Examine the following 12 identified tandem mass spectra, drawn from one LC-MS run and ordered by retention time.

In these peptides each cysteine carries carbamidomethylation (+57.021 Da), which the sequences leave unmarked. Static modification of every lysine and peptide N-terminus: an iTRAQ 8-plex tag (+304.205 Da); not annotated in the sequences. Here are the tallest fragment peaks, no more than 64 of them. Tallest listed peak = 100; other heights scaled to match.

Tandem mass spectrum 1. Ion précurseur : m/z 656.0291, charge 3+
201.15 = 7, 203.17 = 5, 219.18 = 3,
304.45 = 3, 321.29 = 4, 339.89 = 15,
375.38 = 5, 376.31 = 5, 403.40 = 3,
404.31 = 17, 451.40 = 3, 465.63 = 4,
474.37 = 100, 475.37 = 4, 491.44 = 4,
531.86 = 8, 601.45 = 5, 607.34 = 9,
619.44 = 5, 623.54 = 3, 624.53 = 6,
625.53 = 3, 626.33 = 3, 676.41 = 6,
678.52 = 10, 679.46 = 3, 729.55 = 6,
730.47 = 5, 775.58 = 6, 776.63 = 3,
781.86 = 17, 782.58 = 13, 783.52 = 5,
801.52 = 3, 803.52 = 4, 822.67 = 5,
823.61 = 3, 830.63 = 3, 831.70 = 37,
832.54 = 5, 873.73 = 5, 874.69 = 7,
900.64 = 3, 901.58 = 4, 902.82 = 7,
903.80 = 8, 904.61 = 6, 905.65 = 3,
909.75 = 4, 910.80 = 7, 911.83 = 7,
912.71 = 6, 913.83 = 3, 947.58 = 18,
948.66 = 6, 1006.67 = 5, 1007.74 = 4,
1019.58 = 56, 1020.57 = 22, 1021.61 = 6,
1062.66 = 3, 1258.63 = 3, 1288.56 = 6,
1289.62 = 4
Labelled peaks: y(3)++ at 339.89 | b(1) at 404.31 | y(6)++ at 474.37 | b(2) at 491.44 | y(7)++ at 531.86 | b(3)-H2O at 601.45 | y(2) at 607.34 | b(3) at 619.44 | b(4) at 676.41 | y(3) at 678.52 | y(3) 13C at 679.46 | y(12)++ at 781.86 | y(6) at 947.58 | y(6) 13C at 948.66 | b(7) at 1019.58 | b(7) 13C at 1020.57 | y(7) at 1062.66 | b(10) at 1288.56 | b(10) 13C at 1289.62
Best match: VSQGVEDGPDAKR
Conf.: 0.99
Elemental formula: C69[13C]14H140N24[15N]2O28 | Calculated monoisotopic mass: 1965.0741 Da | Cleavages seen: 8 of 12

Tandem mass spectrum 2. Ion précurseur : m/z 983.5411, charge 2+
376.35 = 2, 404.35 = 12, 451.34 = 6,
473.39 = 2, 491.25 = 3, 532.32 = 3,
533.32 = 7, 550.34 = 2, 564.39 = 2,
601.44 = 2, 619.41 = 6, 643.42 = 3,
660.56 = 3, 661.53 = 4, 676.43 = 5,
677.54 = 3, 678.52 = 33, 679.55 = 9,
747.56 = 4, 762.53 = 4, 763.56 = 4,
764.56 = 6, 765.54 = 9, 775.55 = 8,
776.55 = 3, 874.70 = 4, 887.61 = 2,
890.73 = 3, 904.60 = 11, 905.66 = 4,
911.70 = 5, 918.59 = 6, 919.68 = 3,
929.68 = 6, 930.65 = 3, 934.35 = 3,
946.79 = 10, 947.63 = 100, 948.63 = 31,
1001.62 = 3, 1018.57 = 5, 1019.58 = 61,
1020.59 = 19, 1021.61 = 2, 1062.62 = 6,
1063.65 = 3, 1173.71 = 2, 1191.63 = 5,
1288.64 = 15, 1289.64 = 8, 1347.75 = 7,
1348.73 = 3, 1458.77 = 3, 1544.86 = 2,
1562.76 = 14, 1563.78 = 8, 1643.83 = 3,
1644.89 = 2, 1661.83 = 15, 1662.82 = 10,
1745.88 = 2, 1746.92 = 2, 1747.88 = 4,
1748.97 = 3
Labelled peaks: a(1) at 376.35 | b(1) at 404.35 | b(2)-H2O at 473.39 | b(2) at 491.25 | b(3)-H2O at 601.44 | b(3) at 619.41 | y(3)-H2O at 660.56 | y(3)-NH3 at 661.53 | b(4) at 676.43 | y(3) at 678.52 | y(3) 13C at 679.55 | a(5) at 747.56 | b(6)-NH3 at 887.61 | y(5) at 890.73 | b(6) at 904.60 | b(6) 13C at 905.66 | y(6)-H2O at 929.68 | y(6) at 947.63 | y(6) 13C at 948.63 | b(7)-H2O at 1001.62 | b(7) at 1019.58 | b(7) 13C at 1020.59 | y(7) at 1062.62 | y(7) 13C at 1063.65 | y(8) at 1191.63 | b(10) at 1288.64 | b(10) 13C at 1289.64 | y(10) at 1347.75 | y(10) 13C at 1348.73 | y(11)-NH3 at 1458.77 | y(12)-H2O at 1544.86 | y(12) at 1562.76 | y(12) 13C at 1563.78
Best match: VSQGVEDGPDAKR
Conf.: 0.99
Elemental formula: C69[13C]14H140N24[15N]2O28 | Calculated monoisotopic mass: 1965.0741 Da | Cleavages seen: 9 of 12

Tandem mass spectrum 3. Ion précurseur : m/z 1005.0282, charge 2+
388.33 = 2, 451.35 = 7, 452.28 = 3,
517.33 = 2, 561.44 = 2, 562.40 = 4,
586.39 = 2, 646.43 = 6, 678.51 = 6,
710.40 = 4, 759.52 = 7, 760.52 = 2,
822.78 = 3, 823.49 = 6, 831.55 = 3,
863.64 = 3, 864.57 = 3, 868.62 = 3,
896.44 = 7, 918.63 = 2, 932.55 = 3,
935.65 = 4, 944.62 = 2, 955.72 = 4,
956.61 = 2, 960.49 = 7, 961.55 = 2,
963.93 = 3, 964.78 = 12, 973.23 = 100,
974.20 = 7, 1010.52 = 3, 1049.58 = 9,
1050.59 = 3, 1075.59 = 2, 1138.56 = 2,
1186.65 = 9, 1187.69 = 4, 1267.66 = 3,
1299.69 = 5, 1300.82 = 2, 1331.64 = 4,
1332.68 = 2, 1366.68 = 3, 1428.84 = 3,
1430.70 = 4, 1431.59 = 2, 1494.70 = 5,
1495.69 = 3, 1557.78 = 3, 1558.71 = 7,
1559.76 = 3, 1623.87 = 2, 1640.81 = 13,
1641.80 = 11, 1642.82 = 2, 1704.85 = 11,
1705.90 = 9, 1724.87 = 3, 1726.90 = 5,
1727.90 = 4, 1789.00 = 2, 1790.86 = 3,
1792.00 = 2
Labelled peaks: y(1) at 451.35 | b(1) at 452.28 | y(2)-H2O at 561.44 | y(2)-NH3 at 562.40 | y(3) at 678.51 | b(3) at 710.40 | b(4) at 823.49 | y(5)-NH3 at 918.63 | a(5) at 932.55 | y(5) at 935.65 | b(5) at 960.49 | b(5) 13C at 961.55 | y(6) at 1049.58 | y(6) 13C at 1050.59 | y(7) at 1186.65 | y(7) 13C at 1187.69 | y(8) at 1299.69 | y(8) 13C at 1300.82 | b(8) at 1331.64 | b(8) 13C at 1332.68 | y(9) at 1428.84 | b(9) at 1430.70 | b(9) 13C at 1431.59 | y(10) at 1557.78 | b(10) at 1558.71 | b(10) 13C at 1559.76
Best match: M(ox)EELHNQEVQK
Conf.: 0.99
Elemental formula: C71[13C]14H141N23[15N]2O28S | Calculated monoisotopic mass: 2008.0509 Da | Cleavages seen: 9 of 10

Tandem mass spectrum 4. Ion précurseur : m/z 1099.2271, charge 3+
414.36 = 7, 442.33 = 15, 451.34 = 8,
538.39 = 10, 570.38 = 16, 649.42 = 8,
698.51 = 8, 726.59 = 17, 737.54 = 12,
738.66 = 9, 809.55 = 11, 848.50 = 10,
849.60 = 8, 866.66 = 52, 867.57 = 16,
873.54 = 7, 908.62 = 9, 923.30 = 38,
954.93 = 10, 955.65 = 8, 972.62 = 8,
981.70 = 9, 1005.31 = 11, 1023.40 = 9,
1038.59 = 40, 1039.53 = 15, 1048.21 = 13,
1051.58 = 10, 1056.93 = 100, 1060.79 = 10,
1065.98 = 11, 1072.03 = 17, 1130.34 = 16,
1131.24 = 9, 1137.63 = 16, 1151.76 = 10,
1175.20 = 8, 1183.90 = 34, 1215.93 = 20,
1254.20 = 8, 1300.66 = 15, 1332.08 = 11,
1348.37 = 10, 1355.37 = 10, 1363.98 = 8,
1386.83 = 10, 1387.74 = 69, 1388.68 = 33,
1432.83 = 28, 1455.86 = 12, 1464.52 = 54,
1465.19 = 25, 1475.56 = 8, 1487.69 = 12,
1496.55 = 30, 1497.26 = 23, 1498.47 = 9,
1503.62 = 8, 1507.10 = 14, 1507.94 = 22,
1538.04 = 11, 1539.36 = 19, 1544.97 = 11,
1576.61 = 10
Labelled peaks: a(1) at 414.36 | b(1) at 442.33 | y(1) at 451.34 | y(2) at 538.39 | b(2) at 570.38 | y(3)-NH3 at 649.42 | a(4) at 698.51 | b(4) at 726.59 | y(4) at 737.54 | y(5)-H2O at 848.50 | y(5) at 866.66 | y(5) 13C at 867.57 | b(5) at 873.54 | b(12)++ at 954.93 | b(6) at 972.62 | y(6) at 981.70 | y(7) at 1038.59 | y(7) 13C at 1039.53 | y(14)-H2O++ at 1051.58 | y(14)++ at 1060.79 | y(8) at 1137.63 | b(17)++ at 1215.93 | y(9) at 1300.66 | y(20)++ at 1363.98 | y(10) at 1387.74 | y(10) 13C at 1388.68
Best match: HQGVM(ox)VGM(ox)GQKDSYVGDEAQSK
Conf.: 0.99
Elemental formula: C118[13C]21H227N38[15N]3O46S2 | Calculated monoisotopic mass: 3294.6741 Da | Cleavages seen: 15 of 21

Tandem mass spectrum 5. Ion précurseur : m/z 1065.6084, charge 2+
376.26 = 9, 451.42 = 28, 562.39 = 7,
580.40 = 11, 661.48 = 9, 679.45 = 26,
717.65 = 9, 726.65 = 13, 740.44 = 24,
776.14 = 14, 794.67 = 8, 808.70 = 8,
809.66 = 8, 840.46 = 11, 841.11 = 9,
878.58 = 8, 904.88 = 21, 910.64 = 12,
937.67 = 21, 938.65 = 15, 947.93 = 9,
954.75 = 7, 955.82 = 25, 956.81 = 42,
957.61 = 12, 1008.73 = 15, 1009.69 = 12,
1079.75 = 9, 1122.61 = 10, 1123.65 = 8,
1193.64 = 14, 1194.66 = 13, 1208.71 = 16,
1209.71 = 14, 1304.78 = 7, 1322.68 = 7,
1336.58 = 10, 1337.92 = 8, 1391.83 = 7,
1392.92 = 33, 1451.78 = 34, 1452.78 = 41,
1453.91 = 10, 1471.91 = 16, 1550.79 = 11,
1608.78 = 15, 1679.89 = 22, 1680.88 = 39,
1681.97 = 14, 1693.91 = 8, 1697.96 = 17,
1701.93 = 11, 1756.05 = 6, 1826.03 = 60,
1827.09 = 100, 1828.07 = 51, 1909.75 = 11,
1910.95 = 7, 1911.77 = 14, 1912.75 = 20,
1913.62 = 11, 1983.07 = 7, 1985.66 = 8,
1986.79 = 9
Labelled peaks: b(1) at 376.26 | y(1) at 451.42 | y(2)-H2O at 562.39 | y(2) at 580.40 | y(3)-H2O at 661.48 | y(3) at 679.45 | b(8)++ at 726.65 | b(9)++ at 776.14 | y(4) at 794.67 | b(2) at 808.70 | b(10)++ at 840.46 | b(3) at 937.67 | b(3) 13C at 938.65 | b(4) at 1008.73 | b(4) 13C at 1009.69 | b(5) at 1079.75 | y(7) at 1122.61 | y(7) 13C at 1123.65 | y(8) at 1193.64 | y(8) 13C at 1194.66 | b(6) at 1208.71 | b(6) 13C at 1209.71 | y(9)-H2O at 1304.78 | y(9) at 1322.68 | b(8) at 1451.78 | b(9) at 1550.79 | b(10) at 1679.89
Best match: AKEAAEQDVEK
Conf.: 0.99
Elemental formula: C71[13C]21H156N23[15N]3O30 | Calculated monoisotopic mass: 2129.2096 Da | Cleavages seen: 10 of 10

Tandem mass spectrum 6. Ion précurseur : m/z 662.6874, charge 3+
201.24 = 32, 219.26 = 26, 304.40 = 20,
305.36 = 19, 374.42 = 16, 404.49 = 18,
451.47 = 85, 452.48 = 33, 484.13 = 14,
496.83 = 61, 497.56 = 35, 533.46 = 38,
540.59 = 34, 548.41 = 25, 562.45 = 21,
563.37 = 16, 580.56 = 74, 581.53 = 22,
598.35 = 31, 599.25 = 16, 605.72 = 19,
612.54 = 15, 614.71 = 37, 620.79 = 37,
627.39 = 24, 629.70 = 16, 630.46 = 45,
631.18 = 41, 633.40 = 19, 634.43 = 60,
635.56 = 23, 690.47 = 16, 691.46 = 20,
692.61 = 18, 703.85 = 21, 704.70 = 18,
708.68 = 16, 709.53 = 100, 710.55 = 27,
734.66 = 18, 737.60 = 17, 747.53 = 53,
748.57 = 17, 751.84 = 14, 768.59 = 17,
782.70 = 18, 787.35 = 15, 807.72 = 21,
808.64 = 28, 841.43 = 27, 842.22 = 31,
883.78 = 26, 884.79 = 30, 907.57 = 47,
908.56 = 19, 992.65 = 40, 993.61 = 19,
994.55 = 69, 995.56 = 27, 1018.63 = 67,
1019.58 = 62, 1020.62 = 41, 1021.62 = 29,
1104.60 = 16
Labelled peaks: y(1) at 451.47 | y(1) 13C at 452.48 | y(6)++ at 496.83 | y(7)++ at 540.59 | y(2)-H2O at 562.45 | y(2) at 580.56 | y(2) 13C at 581.53 | y(8)++ at 620.79 | b(11)-H2O++ at 630.46 | b(5) at 634.43 | b(5) 13C at 635.56 | y(3)-H2O at 691.46 | b(12)++ at 703.85 | y(3) at 709.53 | y(3) 13C at 710.55 | b(6) at 747.53 | b(6) 13C at 748.57 | b(13)++ at 768.59 | y(4) at 808.64 | b(7) at 907.57 | b(7) 13C at 908.56 | y(6) at 992.65 | y(6) 13C at 993.61 | b(8) at 994.55 | b(8) 13C at 995.56
Best match: GSAGGLCSPSVEEK
Conf.: 0.99
Elemental formula: C69[13C]14H140N22[15N]2O29S | Calculated monoisotopic mass: 1985.0349 Da | Cleavages seen: 8 of 13 | Source protein: Bri3 binding protein (Bri3bp, Q5U3Z5) | Location: 212-225

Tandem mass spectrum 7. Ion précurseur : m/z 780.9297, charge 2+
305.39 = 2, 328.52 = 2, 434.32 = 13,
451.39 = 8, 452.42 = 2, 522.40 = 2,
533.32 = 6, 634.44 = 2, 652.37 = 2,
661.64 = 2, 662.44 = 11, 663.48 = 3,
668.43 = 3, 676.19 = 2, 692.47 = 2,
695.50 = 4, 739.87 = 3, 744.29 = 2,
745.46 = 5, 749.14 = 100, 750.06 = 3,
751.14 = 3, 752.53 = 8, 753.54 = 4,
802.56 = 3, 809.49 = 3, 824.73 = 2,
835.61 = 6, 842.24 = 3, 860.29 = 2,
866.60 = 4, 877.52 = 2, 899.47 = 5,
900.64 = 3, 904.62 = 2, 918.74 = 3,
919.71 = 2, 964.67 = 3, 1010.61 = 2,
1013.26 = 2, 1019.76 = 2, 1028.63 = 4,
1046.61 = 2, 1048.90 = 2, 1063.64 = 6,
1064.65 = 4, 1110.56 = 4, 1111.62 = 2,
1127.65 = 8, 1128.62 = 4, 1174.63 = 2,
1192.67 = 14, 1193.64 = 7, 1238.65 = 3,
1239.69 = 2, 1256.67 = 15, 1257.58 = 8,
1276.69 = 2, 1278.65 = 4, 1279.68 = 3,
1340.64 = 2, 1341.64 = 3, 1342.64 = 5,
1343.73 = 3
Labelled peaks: b(1) at 434.32 | y(1) at 451.39 | y(1) 13C at 452.42 | b(2) at 533.32 | a(3) at 634.44 | b(3) at 662.44 | b(3) 13C at 663.48 | y(3) at 695.50 | y(4) at 752.53 | y(4) 13C at 753.54 | b(4) at 809.49 | b(5) at 866.60 | y(5) at 899.47 | y(5) 13C at 900.64 | y(6)-H2O at 1010.61 | y(6) at 1028.63 | b(7) at 1110.56 | b(7) 13C at 1111.62 | y(7) at 1127.65 | y(7) 13C at 1128.62
Best match: EVEM(ox)GPFK
Conf.: 0.99
Elemental formula: C56[13C]14H113N15[15N]2O20S | Calculated monoisotopic mass: 1559.8479 Da | Cleavages seen: 6 of 7

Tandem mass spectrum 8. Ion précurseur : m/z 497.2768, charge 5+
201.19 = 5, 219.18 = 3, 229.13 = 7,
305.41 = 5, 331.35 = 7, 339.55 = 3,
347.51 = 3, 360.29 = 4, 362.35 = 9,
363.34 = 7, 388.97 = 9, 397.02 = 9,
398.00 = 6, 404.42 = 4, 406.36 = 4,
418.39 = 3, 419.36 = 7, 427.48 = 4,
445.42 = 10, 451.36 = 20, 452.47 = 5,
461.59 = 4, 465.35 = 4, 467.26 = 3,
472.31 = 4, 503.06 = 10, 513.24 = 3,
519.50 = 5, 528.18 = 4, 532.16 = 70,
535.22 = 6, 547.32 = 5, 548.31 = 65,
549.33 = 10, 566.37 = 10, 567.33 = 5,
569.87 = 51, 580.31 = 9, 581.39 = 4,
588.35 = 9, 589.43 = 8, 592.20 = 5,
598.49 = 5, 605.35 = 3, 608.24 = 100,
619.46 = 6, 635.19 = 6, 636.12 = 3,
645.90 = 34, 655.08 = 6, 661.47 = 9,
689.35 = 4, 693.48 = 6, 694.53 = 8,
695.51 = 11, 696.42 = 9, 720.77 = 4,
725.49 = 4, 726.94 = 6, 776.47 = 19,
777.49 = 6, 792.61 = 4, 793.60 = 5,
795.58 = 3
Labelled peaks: b(1) at 362.35 | b(5)++ at 388.97 | b(2) at 419.36 | b(6)++ at 445.42 | y(1) at 451.36 | y(1) 13C at 452.47 | y(10)+++ at 503.06 | y(11)+++ at 532.16 | b(3) at 548.31 | b(3) 13C at 549.33 | y(12)+++ at 569.87 | y(2)-H2O at 580.31 | y(2) at 598.49 | y(13)+++ at 608.24 | y(8)++ at 619.46 | y(14)+++ at 645.90 | b(4) at 661.47 | y(3)-H2O at 695.51 | b(5) at 776.47 | b(5) 13C at 777.49
Best match: GGELDISLRPDGRVDM(ox)K
Conf.: 0.99
Elemental formula: C91[13C]14H180N30[15N]2O34S | Calculated monoisotopic mass: 2481.3471 Da | Cleavages seen: 10 of 16

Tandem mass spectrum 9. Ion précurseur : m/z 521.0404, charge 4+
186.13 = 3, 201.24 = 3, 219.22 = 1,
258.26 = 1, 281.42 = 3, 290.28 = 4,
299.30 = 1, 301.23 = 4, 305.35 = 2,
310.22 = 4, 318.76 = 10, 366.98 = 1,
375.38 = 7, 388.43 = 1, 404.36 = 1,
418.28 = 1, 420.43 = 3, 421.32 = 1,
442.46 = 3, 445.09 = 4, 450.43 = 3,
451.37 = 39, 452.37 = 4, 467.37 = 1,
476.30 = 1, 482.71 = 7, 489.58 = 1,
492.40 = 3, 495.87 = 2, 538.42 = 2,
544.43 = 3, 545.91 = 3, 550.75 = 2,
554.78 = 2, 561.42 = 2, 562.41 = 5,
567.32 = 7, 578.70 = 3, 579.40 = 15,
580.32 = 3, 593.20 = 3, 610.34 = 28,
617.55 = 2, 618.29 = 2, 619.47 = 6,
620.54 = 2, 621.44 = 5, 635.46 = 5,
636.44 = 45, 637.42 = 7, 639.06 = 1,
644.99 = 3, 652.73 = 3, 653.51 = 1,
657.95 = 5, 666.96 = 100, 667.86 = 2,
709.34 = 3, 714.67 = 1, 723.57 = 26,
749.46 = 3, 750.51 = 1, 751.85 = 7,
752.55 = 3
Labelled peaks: y(3)++ at 318.76 | y(1) at 451.37 | y(1) 13C at 452.37 | y(2) at 579.40 | y(2) 13C at 580.32 | b(8)++ at 610.34 | y(3) at 636.44 | y(3) 13C at 637.42 | b(9)++ at 666.96 | b(10)++ at 723.57 | y(4) at 749.46 | y(4) 13C at 750.51
Best match: HIFGESDELIGQK
Conf.: 0.99
Elemental formula: C79[13C]14H149N23[15N]2O28 | Calculated monoisotopic mass: 2080.1414 Da | Cleavages seen: 5 of 12

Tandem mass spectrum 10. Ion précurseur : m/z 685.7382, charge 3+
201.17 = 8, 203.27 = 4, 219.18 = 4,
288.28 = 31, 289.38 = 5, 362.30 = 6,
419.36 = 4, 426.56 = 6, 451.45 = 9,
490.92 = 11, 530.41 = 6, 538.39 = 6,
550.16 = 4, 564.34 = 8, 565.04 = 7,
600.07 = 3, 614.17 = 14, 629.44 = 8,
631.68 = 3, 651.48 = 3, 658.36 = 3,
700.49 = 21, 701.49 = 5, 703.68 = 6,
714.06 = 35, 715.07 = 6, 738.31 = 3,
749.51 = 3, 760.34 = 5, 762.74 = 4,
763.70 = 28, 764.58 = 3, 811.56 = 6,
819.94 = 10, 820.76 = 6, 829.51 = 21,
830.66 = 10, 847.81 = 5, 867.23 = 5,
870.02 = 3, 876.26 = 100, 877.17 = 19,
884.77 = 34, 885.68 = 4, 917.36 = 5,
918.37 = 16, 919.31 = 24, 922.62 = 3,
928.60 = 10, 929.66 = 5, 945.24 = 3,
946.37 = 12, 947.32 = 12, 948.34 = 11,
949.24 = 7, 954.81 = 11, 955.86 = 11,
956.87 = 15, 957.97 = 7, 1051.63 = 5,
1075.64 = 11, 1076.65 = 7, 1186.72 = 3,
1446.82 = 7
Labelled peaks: y(2) at 288.28 | b(1) at 362.30 | b(2) at 419.36 | b(3)++ at 426.56 | b(4)++ at 490.92 | y(4) at 530.41 | y(9)++ at 538.39 | b(5)++ at 564.34 | b(6)++ at 614.17 | y(5) at 629.44 | y(6) at 700.49 | y(6) 13C at 701.49 | b(8)++ at 714.06 | b(9)++ at 763.70 | b(10)++ at 819.94 | y(7) at 829.51 | y(7) 13C at 830.66 | y(12)++ at 847.81 | b(11)++ at 884.77 | y(8) at 928.60 | y(8) 13C at 929.66 | y(9) at 1075.64 | y(9) 13C at 1076.65 | y(10)-H2O at 1186.72
Best match: GGKEFVEAVLELR
Conf.: 0.99
Elemental formula: C79[13C]14H155N23[15N]2O26 | Calculated monoisotopic mass: 2054.1985 Da | Cleavages seen: 11 of 12 | Source protein: Core histone macro-H2A.1 (Macroh2a1, Q02874) | Location: 233-245

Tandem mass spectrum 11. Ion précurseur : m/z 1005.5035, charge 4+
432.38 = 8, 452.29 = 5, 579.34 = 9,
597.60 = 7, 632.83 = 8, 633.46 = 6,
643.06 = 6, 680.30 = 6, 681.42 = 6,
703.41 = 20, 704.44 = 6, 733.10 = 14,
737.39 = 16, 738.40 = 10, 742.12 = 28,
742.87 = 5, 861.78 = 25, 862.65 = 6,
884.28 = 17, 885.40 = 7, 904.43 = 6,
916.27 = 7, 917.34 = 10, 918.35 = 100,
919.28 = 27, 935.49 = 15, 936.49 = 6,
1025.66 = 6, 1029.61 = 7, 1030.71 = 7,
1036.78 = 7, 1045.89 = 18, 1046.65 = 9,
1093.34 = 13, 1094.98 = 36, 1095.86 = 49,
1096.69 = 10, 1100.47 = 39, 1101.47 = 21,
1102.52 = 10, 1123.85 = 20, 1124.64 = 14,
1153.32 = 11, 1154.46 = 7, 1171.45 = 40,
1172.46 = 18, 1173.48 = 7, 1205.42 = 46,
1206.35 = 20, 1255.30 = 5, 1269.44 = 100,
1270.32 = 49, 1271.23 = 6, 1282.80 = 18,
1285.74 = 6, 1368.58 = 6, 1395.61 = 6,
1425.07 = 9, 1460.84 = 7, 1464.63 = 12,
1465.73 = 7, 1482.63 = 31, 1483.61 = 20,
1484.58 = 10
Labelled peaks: y(3) at 432.38 | b(1) at 452.29 | y(4) at 579.34 | y(11)++ at 643.06 | y(5) at 680.30 | b(3) at 681.42 | y(6) at 737.39 | y(13)++ at 742.12 | b(14)++ at 861.78 | y(7) at 884.28 | y(7) 13C at 885.40 | b(15)++ at 918.35 | b(7) at 1025.66 | b(18)++ at 1045.89 | y(20)++ at 1093.34 | b(19)++ at 1094.98 | y(9) at 1100.47 | y(9) 13C at 1101.47 | b(20)++ at 1123.85 | y(10) at 1171.45 | y(10) 13C at 1172.46 | b(21)++ at 1205.42 | b(22)++ at 1269.44 | b(10) at 1282.80 | b(25)++ at 1425.07 | y(13)-H2O at 1464.63 | y(13) at 1482.63 | y(13) 13C at 1483.61
Best match: FTQAGSEVSALLGRIPSAVGYQPTLATDM(ox)GTM(ox)QER
Conf.: 0.99
Elemental formula: C165[13C]7H280N47[15N]O58S2 | Calculated monoisotopic mass: 4018.0083 Da | Cleavages seen: 19 of 34

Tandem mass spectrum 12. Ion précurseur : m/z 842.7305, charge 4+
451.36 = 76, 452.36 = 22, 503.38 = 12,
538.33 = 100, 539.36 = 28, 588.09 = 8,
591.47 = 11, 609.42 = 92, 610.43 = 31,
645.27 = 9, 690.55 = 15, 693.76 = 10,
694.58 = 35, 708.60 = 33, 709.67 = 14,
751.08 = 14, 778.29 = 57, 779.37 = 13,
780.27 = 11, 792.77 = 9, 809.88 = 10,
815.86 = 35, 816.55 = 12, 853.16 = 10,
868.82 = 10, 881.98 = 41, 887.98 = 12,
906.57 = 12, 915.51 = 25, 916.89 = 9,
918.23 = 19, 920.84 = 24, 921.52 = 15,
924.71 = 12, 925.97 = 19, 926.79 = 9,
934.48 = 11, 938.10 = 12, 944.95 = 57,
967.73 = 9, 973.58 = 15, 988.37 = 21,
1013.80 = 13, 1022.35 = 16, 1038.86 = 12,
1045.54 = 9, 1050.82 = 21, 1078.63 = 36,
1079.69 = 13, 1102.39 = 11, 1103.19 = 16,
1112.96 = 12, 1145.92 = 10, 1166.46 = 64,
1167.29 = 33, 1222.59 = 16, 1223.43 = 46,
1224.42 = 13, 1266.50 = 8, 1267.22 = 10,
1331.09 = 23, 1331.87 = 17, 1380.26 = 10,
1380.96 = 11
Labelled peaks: y(1) at 451.36 | y(1) 13C at 452.36 | b(2) at 503.38 | y(2) at 538.33 | y(2) 13C at 539.36 | y(3) at 609.42 | y(3) 13C at 610.43 | y(4) at 708.60 | y(4) 13C at 709.67 | b(13)++ at 853.16 | b(6) at 915.51 | y(14)++ at 934.48 | b(7) at 1078.63 | b(7) 13C at 1079.69 | b(17)++ at 1102.39 | y(18)++ at 1145.92 | b(18)++ at 1166.46 | b(20)++ at 1266.50 | b(21)++ at 1331.09 | b(22)++ at 1380.26
Best match: VVPSDLYPLVLGFLRDNQLSEVASK
Conf.: 0.99
Elemental formula: C140[13C]14H251N37[15N]2O44 | Calculated monoisotopic mass: 3366.9013 Da | Cleavages seen: 12 of 24 | Source protein: Nucleolar and coiled-body phosphoprotein 1 (Nolc1, P41777) | Location: 9-33

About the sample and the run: The sample comes from Rattus rattus. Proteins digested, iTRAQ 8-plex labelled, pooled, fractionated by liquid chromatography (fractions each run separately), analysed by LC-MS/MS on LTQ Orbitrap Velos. Experimental condition: material: INS-1E insulinoma cells; strain: INS-1E. Digestion protease: trypsin. The peptide ions were fragmented by CID; the mass spectrometer was LTQ Orbitrap Velos. MS2 resolution: low (0.5 m/z tolerance).